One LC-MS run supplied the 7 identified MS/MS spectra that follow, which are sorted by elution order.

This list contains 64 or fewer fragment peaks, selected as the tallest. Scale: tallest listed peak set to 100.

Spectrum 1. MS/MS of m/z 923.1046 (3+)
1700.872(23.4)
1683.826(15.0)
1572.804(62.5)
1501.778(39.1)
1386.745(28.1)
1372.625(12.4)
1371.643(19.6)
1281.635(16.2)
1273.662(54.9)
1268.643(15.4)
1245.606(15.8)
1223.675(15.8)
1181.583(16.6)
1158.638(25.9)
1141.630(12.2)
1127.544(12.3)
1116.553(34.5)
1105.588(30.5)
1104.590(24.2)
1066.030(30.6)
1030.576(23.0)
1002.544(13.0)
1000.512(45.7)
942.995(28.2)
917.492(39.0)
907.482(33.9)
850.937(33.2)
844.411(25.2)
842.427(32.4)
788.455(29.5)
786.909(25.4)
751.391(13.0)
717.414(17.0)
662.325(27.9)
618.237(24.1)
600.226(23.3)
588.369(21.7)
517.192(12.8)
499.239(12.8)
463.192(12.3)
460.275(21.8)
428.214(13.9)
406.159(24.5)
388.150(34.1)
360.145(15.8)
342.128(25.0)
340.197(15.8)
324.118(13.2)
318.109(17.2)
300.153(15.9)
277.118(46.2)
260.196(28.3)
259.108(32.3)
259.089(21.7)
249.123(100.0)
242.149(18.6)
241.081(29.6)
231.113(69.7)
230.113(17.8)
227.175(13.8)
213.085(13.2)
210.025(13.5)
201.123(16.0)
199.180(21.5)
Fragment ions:
260.20	y2 +LK
460.28	y4 +AE
588.37	y5 +K
717.41	y6 +E
788.46	y7 +A
917.49	y8 +E
1030.58	y9 +L
1158.64	y10 +Q
1273.66	y11 +D
1386.75	y12 +I
1501.78	y13 +D
751.39	y13^2
1572.80	y14 +A
786.91	y14^2
1700.87	y15 +Q
850.94	y15^2
907.48	y16^2 +L
943.00	y17^2 +A
1000.51	y18^2 +D
1066.03	y19^2 +M
1116.55	y20^2 +T
1245.61	y22^2 +EE
277.12	b2 +EF
406.16	b3 +E
1683.83	y15-17
842.43	y15-17^2
259.11	b2-18
388.15	b3-18
517.19	b4-18
618.24	b5-18
249.12	a2
242.15	int. LQ
300.15	int. DAL
318.11	int. MDA
428.21	int. DALQ
Peptide matches: {"EFEETMDALQADIDQLEAEKAELK selected as M+1": "probable"}
Explained intensity: 65%; Backbone bonds with an ion: 20 of 23; Observed mass: 2766.292 Da (M+1 peak); Order not fixed by the main ion series: E1-F2, A21-E22, L23-K24

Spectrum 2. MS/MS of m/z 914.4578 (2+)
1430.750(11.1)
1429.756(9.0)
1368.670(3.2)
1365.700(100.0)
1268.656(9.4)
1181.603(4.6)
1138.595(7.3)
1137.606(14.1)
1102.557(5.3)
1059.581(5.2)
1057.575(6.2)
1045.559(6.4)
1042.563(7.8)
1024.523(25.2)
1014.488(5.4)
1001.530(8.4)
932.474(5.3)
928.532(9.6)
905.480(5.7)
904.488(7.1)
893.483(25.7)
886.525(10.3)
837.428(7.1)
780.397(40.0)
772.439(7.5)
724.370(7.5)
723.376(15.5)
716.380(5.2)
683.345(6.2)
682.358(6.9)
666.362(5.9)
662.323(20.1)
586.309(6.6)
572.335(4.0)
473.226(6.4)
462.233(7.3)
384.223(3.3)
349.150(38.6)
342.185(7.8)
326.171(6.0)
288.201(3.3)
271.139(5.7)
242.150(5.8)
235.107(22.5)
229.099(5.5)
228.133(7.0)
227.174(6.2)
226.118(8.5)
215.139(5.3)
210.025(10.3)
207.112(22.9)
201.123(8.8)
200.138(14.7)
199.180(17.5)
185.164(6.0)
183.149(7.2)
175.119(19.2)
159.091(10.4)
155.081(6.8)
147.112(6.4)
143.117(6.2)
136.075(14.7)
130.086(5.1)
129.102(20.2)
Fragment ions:
175.12	y1 +R
288.20	y2 +I
723.38	y7
780.40	y8 +G
893.48	y9 +L
1024.52	y10 +M
1137.61	y11 +L
1268.66	y12 +M
1365.70	y13 +P
235.11	b2 +SF
349.15	b3 +N
462.23	b4 +L
207.11	a2
200.14	int. NL-28
215.14	int. TI
228.13	int. NL
229.10	int. PM
342.19	int. LPM
473.23	int. PMLM
586.31	int. PMLML
136.08	immonium Y
Peptide matches: {"SFNLPMLMLGGGGYTIR selected as M+1": "probable"}
Explained intensity: 56%; Backbone bonds with an ion: 11 of 16; Observed mass: 1826.901 Da (M+1 peak); Order not fixed by the main ion series: S1-F2, G11-T15

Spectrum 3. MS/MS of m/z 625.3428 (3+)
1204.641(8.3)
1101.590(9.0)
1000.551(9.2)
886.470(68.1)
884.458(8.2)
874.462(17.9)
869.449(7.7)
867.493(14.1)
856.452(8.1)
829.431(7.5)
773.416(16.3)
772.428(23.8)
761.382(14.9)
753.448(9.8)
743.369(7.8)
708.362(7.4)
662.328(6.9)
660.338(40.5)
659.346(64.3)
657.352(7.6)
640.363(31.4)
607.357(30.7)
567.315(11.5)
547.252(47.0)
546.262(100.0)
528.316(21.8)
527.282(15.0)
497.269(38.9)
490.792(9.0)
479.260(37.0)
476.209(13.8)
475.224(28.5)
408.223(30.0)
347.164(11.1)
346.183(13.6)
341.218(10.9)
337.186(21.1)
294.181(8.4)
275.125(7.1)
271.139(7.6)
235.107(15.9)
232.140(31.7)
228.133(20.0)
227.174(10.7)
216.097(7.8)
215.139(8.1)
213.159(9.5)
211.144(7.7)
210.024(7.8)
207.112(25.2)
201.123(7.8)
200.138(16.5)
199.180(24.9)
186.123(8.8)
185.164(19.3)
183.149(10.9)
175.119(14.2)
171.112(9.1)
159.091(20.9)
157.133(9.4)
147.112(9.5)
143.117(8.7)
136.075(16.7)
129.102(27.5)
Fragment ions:
175.12	y1 +R
232.14	y2 +G
346.18	y3 +N
475.22	y4 +E
546.26	y5 +A
659.35	y6 +L
772.43	y7 +L
886.47	y8 +N
235.11	b2 +FS
761.38	b7
874.46	b8 +L
1101.59	b10 +IN
869.45	y8-17
743.37	b7-18
856.45	b8-18
207.11	a2
341.22	int. NLI
527.28	int. PLTTN
640.36	int. PLTTNL
Peptide matches: {"FSPLTTNLINLLAENGR selected as M+1": "probable"}
Explained intensity: 42%; Backbone bonds with an ion: 11 of 16; Observed mass: 1873.007 Da (M+1 peak); Order not fixed by the main ion series: F1-S2, P3-N7

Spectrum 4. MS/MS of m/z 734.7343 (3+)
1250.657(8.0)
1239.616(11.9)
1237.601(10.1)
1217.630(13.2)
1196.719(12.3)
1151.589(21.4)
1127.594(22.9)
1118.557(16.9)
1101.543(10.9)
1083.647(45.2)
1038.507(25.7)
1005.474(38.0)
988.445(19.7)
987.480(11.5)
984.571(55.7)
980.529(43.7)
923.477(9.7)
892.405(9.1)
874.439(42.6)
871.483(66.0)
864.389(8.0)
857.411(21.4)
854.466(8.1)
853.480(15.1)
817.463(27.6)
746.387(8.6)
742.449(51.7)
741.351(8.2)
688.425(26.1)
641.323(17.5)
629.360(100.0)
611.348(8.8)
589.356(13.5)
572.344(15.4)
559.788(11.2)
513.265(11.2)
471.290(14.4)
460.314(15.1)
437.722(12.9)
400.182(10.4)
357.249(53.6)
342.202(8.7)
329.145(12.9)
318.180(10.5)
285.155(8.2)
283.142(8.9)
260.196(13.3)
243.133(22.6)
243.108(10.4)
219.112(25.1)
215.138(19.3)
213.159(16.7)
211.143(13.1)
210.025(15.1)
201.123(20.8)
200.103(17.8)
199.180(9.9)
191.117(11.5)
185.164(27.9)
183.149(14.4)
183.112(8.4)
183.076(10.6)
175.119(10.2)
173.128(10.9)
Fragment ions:
260.20	y2 +LK
357.25	y3 +P
471.29	y4 +N
572.34	y5 +T
629.36	y6 +G
742.45	y7 +L
871.48	y8 +E
984.57	y9 +I
1083.65	y10 +V
1196.72	y11 +I
201.12	b2 +VT
746.39	b7
874.44	b8 +Q
1005.47	b9 +M
1118.56	b10 +I
1217.63	b11 +V
611.35	y6-18
853.48	y8-18
854.47	y8-17
183.11	b2-18
857.41	b8-17
987.48	b9-18
988.45	b9-17
1101.54	b10-17
173.13	a2
183.15	int. PL-28
185.16	int. IV-28
211.14	int. PL
213.16	int. IV
215.14	int. IE-28
243.11	int. NQ
243.13	int. IE
285.16	int. NGL
342.20	int. VIE
Peptide matches: {"VTFNGLNQMIVIELGTNPLK selected as M+1": "probable"}
Explained intensity: 64%; Backbone bonds with an ion: 13 of 19; Observed mass: 2201.181 Da (M+1 peak); Order not fixed by the main ion series: V1-T2, F3-N7, L19-K20

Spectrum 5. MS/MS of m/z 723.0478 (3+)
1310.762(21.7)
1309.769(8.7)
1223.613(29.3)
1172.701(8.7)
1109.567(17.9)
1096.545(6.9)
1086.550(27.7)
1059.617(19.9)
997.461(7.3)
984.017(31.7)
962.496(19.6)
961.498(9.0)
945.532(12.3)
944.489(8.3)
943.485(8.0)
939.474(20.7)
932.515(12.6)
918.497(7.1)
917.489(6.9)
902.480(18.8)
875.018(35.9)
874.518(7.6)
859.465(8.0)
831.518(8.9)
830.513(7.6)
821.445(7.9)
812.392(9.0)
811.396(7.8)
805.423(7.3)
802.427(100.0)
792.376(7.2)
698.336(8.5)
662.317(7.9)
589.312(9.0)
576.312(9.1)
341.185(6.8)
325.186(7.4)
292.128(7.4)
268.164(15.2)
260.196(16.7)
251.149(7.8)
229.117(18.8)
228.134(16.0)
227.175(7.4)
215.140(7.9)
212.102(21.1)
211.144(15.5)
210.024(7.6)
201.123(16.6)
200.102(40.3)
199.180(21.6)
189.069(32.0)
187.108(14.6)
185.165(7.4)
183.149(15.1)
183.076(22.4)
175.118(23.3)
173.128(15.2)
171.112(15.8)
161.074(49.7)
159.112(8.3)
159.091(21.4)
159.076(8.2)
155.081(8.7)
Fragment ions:
175.12	y1 +R
698.34	y5
939.47	y7 +LQ
1086.55	y8 +F
1223.61	y9 +H
802.43	y13^2
902.48	y15^2 +SL
984.02	y16^2 +Y
200.10	b2 +AQ
183.08	b2-17
268.16	int. LPG
159.09	immonium W
Peptide matches: {"AQYSLPGILHFLQHEWAR selected as M+1": "probable"}
Explained intensity: 35%; Backbone bonds with an ion: 8 of 17; Observed mass: 2166.122 Da (M+1 peak); Order not fixed by the main ion series: A1-Q2, S4-L5, P6-L9, L12-Q13, H14-A17

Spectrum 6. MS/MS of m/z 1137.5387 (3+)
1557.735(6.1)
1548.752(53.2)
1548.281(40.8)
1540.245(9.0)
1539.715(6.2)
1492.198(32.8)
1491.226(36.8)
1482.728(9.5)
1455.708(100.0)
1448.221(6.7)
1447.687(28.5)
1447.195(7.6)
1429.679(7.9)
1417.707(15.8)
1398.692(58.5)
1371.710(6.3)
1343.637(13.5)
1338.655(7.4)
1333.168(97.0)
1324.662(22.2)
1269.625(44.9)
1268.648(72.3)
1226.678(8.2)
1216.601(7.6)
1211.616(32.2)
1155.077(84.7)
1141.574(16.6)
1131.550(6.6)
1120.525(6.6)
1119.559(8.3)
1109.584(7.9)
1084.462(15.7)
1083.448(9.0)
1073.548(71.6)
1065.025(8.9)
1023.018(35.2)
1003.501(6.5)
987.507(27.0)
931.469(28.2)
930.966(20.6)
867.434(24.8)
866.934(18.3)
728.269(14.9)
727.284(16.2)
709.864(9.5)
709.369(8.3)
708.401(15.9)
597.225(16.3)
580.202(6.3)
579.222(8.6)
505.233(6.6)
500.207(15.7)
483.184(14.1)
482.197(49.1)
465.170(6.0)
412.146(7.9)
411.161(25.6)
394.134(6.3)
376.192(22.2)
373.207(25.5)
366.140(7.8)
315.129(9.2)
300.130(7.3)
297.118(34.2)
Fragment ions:
376.19	y4
505.23	y5 +E
1417.71	y13
709.37	y13^2
866.93	y16^2 +SID
930.97	y17^2 +Q
987.51	y18^2 +L
1023.02	y19^2 +A
1073.55	y20^2 +T
1155.08	y21^2 +Y
1211.62	y22^2 +L
1268.65	y23^2 +N
1333.17	y24^2 +E
1398.69	y25^2 +M
1455.71	y26^2 +N
1491.23	y27^2 +A
315.13	b3 +EGQ
500.21	b5 +NA
1065.03	y20-17^2
1324.66	y24-17^2
1447.20	y26-17^2
1482.73	y27-17^2
1539.72	y28-17^2
297.12	b3-18
411.16	b4-18
412.15	b4-17
482.20	b5-18
483.18	b5-17
597.23	b6-17
727.28	b7-18
728.27	b7-17
1083.45	b10-18
1131.55	precursor-17^3
300.13	int. GQN
867.43	y16^2 13C
931.47	y17^2 13C
1447.69	y26-17^2 13C
Peptide matches: {"EGQNANMENLYTALQSIDRGEIVNMLEGSGR selected as M+1": "probable"}
Explained intensity: 73%; Backbone bonds with an ion: 16 of 30; Observed mass: 3409.594 Da (M+1 peak); Order not fixed by the main ion series: E1-Q3, S16-D18, R19-L26, G28-R31

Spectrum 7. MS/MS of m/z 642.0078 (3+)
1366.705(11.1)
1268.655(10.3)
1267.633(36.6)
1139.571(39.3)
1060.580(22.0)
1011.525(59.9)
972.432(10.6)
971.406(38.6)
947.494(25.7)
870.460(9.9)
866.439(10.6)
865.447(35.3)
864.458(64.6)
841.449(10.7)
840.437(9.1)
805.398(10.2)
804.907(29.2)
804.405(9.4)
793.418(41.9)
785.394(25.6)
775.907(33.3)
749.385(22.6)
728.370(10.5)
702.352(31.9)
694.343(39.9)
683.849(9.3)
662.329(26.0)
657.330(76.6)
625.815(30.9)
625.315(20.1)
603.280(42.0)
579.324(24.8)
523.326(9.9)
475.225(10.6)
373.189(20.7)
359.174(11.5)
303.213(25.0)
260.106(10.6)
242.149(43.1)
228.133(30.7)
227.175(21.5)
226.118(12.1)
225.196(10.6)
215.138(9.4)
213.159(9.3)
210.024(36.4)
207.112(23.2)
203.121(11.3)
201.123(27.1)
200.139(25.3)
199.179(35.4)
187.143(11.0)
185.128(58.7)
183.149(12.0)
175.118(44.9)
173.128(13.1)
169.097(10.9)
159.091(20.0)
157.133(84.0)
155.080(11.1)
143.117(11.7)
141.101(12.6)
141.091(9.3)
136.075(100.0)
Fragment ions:
175.12	y1 +R
303.21	y2 +K
579.32	y4 +FE
694.34	y5 +D
793.42	y6 +V
864.46	y7 +A
1011.53	y8 +F
1139.57	y9 +Q
1267.63	y10 +Q
1366.71	y11 +V
683.85	y11^2
749.39	y12^2 +M
185.13	b2 +AL
625.32	y10-18^2
625.82	y10-17^2
804.41	y13-18^2
804.91	y13-17^2
866.44	b15-17^2
157.13	a2
359.17	int. QMV
373.19	int. LQM
475.23	int. QQFA
Peptide matches: {"ALLQMVQQFAVDFEKR selected as M+1": "probable"}
Explained intensity: 42%; Backbone bonds with an ion: 12 of 15; Observed mass: 1923.002 Da (M+1 peak); Order not fixed by the main ion series: A1-L2, L3-Q4, F13-E14

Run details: Species sampled: Homo sapiens. Experimental condition: material: lung tissue; clinical group: adjacent non-malignant lung tissue; method: nanoLC-MS/MS, Q Exactive Plus, data-dependent, label-free. The proteins had been digested by trypsin. Fragment ions were generated by HCD.